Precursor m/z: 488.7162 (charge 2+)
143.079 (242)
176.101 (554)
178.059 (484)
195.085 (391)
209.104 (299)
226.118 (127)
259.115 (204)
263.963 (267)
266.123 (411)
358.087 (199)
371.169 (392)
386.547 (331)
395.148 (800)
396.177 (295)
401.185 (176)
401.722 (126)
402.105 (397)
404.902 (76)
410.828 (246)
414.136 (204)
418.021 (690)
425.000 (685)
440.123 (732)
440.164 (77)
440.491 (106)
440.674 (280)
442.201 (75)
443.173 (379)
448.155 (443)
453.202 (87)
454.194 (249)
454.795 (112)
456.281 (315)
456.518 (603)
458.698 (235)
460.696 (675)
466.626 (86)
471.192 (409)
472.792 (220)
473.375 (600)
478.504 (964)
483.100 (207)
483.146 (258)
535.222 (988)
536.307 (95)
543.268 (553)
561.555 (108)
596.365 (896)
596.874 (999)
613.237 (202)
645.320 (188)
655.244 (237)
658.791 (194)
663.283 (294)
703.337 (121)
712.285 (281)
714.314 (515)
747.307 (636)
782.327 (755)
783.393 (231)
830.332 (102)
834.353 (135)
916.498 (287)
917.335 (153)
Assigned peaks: 535.222 (y4), 663.283 (y5 +Q), 834.353 (y7 +GN), 453.202 (y8^2 +A), 143.079 (b2 +AA), 442.201 (b5 +GNQ), 259.115 (y4-H2O^2)
Suggested sequence: AAGNQMNDR (confidence 90%)
Formula: C36H61N15O15S; Calculated monoisotopic mass: 975.4192 Da; Intensity explained: 9%; Backbone bonds with an ion: 4 of 8; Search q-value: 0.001; Species: Homo sapiens; Neutral mass: 975.418 Da; Stretches of unproven order: G3-N4, M6-R9

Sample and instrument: The analysed material came from Homo sapiens. Sample conditions: strain: HepaRG; material: differentiated HepaRG cells; genotype: vector control. Protein digestion was performed with trypsin. Measured on 6550 iFunnel Q-TOF LC/MS.